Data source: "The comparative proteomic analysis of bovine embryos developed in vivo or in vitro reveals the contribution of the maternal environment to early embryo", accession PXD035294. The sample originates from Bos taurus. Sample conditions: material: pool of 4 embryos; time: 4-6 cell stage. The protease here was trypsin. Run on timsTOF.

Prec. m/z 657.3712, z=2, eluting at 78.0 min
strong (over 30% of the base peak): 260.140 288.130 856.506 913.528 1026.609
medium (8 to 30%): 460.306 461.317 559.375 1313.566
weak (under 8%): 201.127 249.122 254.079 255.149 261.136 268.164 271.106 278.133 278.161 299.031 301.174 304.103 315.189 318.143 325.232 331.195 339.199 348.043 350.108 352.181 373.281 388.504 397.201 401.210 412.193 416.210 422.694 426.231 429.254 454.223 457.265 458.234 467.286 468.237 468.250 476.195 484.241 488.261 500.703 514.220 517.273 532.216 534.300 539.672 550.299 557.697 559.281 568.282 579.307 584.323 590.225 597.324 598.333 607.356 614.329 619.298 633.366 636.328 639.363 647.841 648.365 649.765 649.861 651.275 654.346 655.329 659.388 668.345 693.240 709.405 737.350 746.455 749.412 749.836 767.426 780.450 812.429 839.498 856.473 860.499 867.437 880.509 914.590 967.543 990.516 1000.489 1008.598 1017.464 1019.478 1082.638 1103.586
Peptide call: TWLGPEAVSLLK
Estimated confidence: very strong
Elemental formula: C62H100N14O17 | Mass error: -8.5 ppm | Explained intensity: 53% | Order not shown by the fragments: T1-W2, P5-A7, L10-K12
Assignments: a2 260.140, internal-LGP 268.164, b2 288.130, y3 373.281, internal-LGPE 397.201, b3 401.210, y9 2+ 457.265, b4 458.234, y4 460.306, y5 559.375, y11-NH3 2+ 598.333, precursor-H2O 2+ 648.365, b7-H2O 737.350, y8 856.506, y9 913.528, y10-H2O 1008.598, y10 1026.609